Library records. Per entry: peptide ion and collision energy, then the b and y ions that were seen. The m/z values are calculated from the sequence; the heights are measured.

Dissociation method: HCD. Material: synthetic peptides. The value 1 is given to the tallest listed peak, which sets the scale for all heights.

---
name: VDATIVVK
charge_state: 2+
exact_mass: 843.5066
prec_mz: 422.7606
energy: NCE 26
ms2:
- mz: 147.113
  intensity: 0.08
  ion: "y1"
- mz: 215.103
  intensity: 0.36
  ion: "b2"
- mz: 246.181
  intensity: 0.12
  ion: "y2"
- mz: 286.140
  intensity: 0.03
  ion: "b3"
- mz: 345.250
  intensity: 0.11
  ion: "y3"
- mz: 387.187
  intensity: 0.01
  ion: "b4"
- mz: 458.334
  intensity: 0.10
  ion: "y4"
- mz: 500.271
  intensity: 0.12
  ion: "b5"
- mz: 559.381
  intensity: 0.15
  ion: "y5"
- mz: 599.340
  intensity: 0.03
  ion: "b6"
- mz: 630.419
  intensity: 0.66
  ion: "y6"
- mz: 745.445
  intensity: 1.00
  ion: "y7"

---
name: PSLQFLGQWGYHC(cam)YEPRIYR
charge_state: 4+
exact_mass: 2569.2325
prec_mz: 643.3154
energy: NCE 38
ms2:
- mz: 175.119
  intensity: 0.38
  ion: "y1"
- mz: 185.092
  intensity: 0.46
  ion: "b2"
- mz: 298.176
  intensity: 0.13
  ion: "b3"
- mz: 338.182
  intensity: 0.08
  ion: "y2"
- mz: 352.714
  intensity: 1.00
  ion: "y5²⁺"
- mz: 426.235
  intensity: 0.27
  ion: "b4"
- mz: 431.877
  intensity: 0.10
  ion: "y9³⁺"
- mz: 451.266
  intensity: 0.11
  ion: "y3"
- mz: 486.231
  intensity: 0.04
  ion: "y10³⁺"
- mz: 498.767
  intensity: 0.06
  ion: "y7²⁺"
- mz: 505.238
  intensity: 0.04
  ion: "y11³⁺"
- mz: 567.265
  intensity: 0.04
  ion: "y12³⁺"
- mz: 573.303
  intensity: 0.19
  ion: "b5"
- mz: 578.782
  intensity: 0.32
  ion: "y8²⁺"
- mz: 628.958
  intensity: 0.02
  ion: "y14³⁺"
- mz: 647.311
  intensity: 0.50
  ion: "y9²⁺"
- mz: 666.653
  intensity: 0.03
  ion: "y15³⁺"
- mz: 686.387
  intensity: 0.05
  ion: "b6"
- mz: 704.420
  intensity: 0.36
  ion: "y5"
- mz: 728.843
  intensity: 0.23
  ion: "y10²⁺"
- mz: 757.354
  intensity: 0.85
  ion: "y11²⁺"
- mz: 758.362
  intensity: 0.26
  ion: "y17³⁺"
- mz: 850.394
  intensity: 0.54
  ion: "y12²⁺"
- mz: 871.467
  intensity: 0.03
  ion: "b8"
- mz: 914.423
  intensity: 0.09
  ion: "y13²⁺"
- mz: 933.917
  intensity: 0.02
  ion: "b15²⁺"
- mz: 942.934
  intensity: 0.59
  ion: "y14²⁺"
- mz: 982.443
  intensity: 0.01
  ion: "b16²⁺"
- mz: 996.526
  intensity: 0.04
  ion: "y7"
- mz: 999.476
  intensity: 0.18
  ion: "y15²⁺"
- mz: 1073.010
  intensity: 0.12
  ion: "y16²⁺"
- mz: 1137.039
  intensity: 0.02
  ion: "y17²⁺"
- mz: 1156.557
  intensity: 0.05
  ion: "y8"
- mz: 1293.616
  intensity: 0.02
  ion: "y9"
- mz: 1513.700
  intensity: 0.02
  ion: "y11"

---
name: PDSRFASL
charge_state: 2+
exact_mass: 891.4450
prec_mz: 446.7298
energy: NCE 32
ms2:
- mz: 132.102
  intensity: 0.19
  ion: "y1"
- mz: 213.087
  intensity: 0.09
  ion: "b2"
- mz: 219.134
  intensity: 0.17
  ion: "y2"
- mz: 228.614
  intensity: 0.03
  ion: "b4²⁺"
- mz: 302.148
  intensity: 0.04
  ion: "b5²⁺"
- mz: 337.666
  intensity: 0.11
  ion: "b6²⁺"
- mz: 381.182
  intensity: 0.08
  ion: "b7²⁺"
- mz: 456.220
  intensity: 0.06
  ion: "b4"
- mz: 593.341
  intensity: 0.02
  ion: "y5"
- mz: 603.289
  intensity: 0.05
  ion: "b5"
- mz: 674.326
  intensity: 0.18
  ion: "b6"
- mz: 680.373
  intensity: 0.56
  ion: "y6"
- mz: 761.358
  intensity: 0.14
  ion: "b7"
- mz: 795.400
  intensity: 1.00
  ion: "y7"

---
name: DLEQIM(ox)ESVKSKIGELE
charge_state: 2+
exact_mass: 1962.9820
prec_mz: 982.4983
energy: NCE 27
ms2:
- mz: 148.060
  intensity: 0.16
  ion: "y1"
- mz: 229.118
  intensity: 0.49
  ion: "b2"
- mz: 261.145
  intensity: 0.48
  ion: "y2"
- mz: 358.161
  intensity: 0.56
  ion: "b3"
- mz: 390.187
  intensity: 0.08
  ion: "y3"
- mz: 447.209
  intensity: 0.24
  ion: "y4"
- mz: 486.219
  intensity: 1.00
  ion: "b4"
- mz: 560.293
  intensity: 0.37
  ion: "y5"
- mz: 599.304
  intensity: 0.73
  ion: "b5"
- mz: 683.350
  intensity: 0.11
  ion: "y12²⁺"
- mz: 688.388
  intensity: 0.27
  ion: "y6"
- mz: 702.856
  intensity: 0.16
  ion: "b12²⁺"
- mz: 739.892
  intensity: 0.36
  ion: "y13²⁺"
- mz: 746.339
  intensity: 0.22
  ion: "b6"
- mz: 759.398
  intensity: 0.44
  ion: "b13²⁺"
- mz: 775.420
  intensity: 0.68
  ion: "y7"
- mz: 787.908
  intensity: 0.10
  ion: "b14²⁺"
- mz: 803.921
  intensity: 0.56
  ion: "y14²⁺"
- mz: 852.430
  intensity: 0.69
  ion: "b15²⁺"
- mz: 868.443
  intensity: 0.56
  ion: "y15²⁺"
- mz: 875.382
  intensity: 0.25
  ion: "b7"
- mz: 903.515
  intensity: 0.71
  ion: "y8"
- mz: 908.972
  intensity: 0.62
  ion: "b16²⁺"
- mz: 924.985
  intensity: 0.34
  ion: "y16²⁺"
- mz: 962.414
  intensity: 0.15
  ion: "b8"
- mz: 1002.583
  intensity: 0.27
  ion: "y9"
- mz: 1061.482
  intensity: 0.08
  ion: "b9"
- mz: 1089.615
  intensity: 0.30
  ion: "y10"
- mz: 1218.658
  intensity: 0.42
  ion: "y11"
- mz: 1365.693
  intensity: 0.34
  ion: "y12"
- mz: 1404.704
  intensity: 0.11
  ion: "b12"

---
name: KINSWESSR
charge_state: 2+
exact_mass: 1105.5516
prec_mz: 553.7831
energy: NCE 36
ms2:
- mz: 175.119
  intensity: 0.14
  ion: "y1"
- mz: 242.186
  intensity: 0.05
  ion: "b2"
- mz: 262.151
  intensity: 0.12
  ion: "y2"
- mz: 349.183
  intensity: 0.15
  ion: "y3"
- mz: 356.229
  intensity: 0.02
  ion: "b3"
- mz: 478.226
  intensity: 0.14
  ion: "y4"
- mz: 664.305
  intensity: 0.24
  ion: "y5"
- mz: 751.337
  intensity: 0.38
  ion: "y6"
- mz: 865.380
  intensity: 1.00
  ion: "y7"
- mz: 978.464
  intensity: 0.55
  ion: "y8"

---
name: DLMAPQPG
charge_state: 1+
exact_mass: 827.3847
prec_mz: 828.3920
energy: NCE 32
ms2:
- mz: 173.092
  intensity: 0.67
  ion: "y2"
- mz: 229.118
  intensity: 0.83
  ion: "b2"
- mz: 301.151
  intensity: 0.08
  ion: "y3"
- mz: 360.159
  intensity: 1.00
  ion: "b3"
- mz: 398.203
  intensity: 0.79
  ion: "y4"
- mz: 431.196
  intensity: 0.42
  ion: "b4"
- mz: 469.241
  intensity: 0.17
  ion: "y5"
- mz: 528.249
  intensity: 0.04
  ion: "b5"
- mz: 656.307
  intensity: 0.04
  ion: "b6"